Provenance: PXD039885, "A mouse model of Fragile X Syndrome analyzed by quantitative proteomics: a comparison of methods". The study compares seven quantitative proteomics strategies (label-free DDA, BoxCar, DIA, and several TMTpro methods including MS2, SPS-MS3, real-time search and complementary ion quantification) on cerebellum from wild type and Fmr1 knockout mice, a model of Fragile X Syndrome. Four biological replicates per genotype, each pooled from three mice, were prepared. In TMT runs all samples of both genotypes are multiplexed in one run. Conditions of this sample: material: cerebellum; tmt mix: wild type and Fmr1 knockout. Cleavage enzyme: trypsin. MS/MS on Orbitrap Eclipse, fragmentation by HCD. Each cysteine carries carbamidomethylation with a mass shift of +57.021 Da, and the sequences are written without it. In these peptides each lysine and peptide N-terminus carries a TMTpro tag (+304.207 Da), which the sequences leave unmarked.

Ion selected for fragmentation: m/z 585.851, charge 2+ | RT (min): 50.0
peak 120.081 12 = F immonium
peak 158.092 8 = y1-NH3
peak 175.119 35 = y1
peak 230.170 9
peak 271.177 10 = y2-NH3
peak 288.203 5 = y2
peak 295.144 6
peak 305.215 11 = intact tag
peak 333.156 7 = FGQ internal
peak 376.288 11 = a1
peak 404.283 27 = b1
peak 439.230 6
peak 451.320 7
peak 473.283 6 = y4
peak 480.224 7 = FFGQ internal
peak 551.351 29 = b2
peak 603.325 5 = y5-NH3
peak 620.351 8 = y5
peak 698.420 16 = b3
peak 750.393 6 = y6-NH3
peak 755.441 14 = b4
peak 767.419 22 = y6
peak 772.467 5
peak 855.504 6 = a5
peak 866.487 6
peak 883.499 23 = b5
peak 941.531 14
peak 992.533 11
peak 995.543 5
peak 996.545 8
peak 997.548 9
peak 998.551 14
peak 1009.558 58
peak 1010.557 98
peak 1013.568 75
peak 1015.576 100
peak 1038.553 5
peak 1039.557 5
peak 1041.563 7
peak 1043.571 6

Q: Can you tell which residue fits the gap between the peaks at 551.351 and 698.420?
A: The residue matching the gap of 147.069 is phenylalanine (F), residue mass 147.068.

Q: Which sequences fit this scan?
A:
  VFFGQLR (near certain)

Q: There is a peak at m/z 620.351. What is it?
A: m/z 620.351 represents y5, namely the last 5 residues (FGQLR), charge 1+.

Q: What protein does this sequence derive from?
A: E3 ubiquitin-protein ligase synoviolin (Syvn1, Q9DBY1), residues 64 to 70.